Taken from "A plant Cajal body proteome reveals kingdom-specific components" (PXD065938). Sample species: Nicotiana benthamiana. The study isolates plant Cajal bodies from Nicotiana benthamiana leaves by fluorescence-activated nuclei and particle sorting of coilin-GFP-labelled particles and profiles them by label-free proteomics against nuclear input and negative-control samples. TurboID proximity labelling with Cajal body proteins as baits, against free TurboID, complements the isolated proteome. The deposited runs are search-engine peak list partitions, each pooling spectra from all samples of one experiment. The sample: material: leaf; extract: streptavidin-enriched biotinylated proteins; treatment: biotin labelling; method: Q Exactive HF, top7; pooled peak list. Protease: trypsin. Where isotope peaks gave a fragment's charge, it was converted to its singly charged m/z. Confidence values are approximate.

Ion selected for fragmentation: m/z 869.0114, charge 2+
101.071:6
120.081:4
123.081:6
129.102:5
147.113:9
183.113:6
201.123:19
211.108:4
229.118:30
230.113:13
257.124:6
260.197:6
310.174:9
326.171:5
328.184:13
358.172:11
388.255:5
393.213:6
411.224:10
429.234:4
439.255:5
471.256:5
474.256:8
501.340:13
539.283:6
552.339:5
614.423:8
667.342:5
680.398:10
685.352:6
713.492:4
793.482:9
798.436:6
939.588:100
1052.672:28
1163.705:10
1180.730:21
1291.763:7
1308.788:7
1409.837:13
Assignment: EVVTQQLPEVILQIK - 99%
Modified residues: none
Calculated mass: 1736.0084 Da
Precursor error: -0.1 ppm
Bonds covered: 12 of 14
From protein: Eukaryotic translation initiation factor isoform 4G-1-like isoform X1 (LOC104244756, A0A1U7YH21)
Residues: 71-85
Precursor neutral mass: 1736.008 Da
Fragment matches: y(1) 147.11, y(2) 260.20, y(3) 388.26, y(4) 501.34, y(5) 614.42, y(6) 713.49, y(8) 939.59, y(9) 1052.67, y(10) 1180.73, y(11) 1308.79, y(12) 1409.84, b(2) 229.12, b(3) 328.18, b(4) 429.23, b(6) 685.35, b(7) 798.44, y(1)-H2O 129.10, y(10)-NH3 1163.71, y(11)-NH3 1291.76, b(2)-H2O 211.11, b(3)-H2O 310.17, b(4)-H2O 411.22, b(5)-H2O 539.28, b(6)-H2O 667.34, a(2) 201.12, TQ internal 230.11, QQ internal 257.12, PEV internal 326.17, TQQ internal 358.17, LPEV internal 439.26, TQQL internal 471.26, PEVIL internal 552.34, PEVILQ internal 680.40, immonium Q 101.07